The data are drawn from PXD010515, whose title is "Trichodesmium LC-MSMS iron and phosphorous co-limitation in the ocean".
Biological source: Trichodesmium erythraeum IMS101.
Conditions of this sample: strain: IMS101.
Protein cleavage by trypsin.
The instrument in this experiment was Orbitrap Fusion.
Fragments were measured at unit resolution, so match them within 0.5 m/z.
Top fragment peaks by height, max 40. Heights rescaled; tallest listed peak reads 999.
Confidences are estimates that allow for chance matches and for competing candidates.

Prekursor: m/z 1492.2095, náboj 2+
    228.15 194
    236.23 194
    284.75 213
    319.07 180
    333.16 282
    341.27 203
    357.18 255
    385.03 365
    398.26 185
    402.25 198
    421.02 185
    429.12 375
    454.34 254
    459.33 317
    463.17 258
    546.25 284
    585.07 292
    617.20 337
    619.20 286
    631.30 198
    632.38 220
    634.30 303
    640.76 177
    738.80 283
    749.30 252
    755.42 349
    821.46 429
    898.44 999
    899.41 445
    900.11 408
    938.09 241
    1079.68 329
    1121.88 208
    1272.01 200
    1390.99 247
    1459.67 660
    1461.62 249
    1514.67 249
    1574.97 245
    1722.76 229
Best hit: QAVSESGLNLDELLEQEDDPGLGN[Deamidated]GGLGR (prob. 0.60); else another sequence or form (prob. 0.40)
Marked peaks: y10 = 898.44, y10 M+1 = 899.41, b8-NH3 = 755.42, y5 = 459.33, b6-NH3 = 585.07, y15 = 1514.67, y17-H2O = 1722.76, y4 = 402.25, y7 = 631.30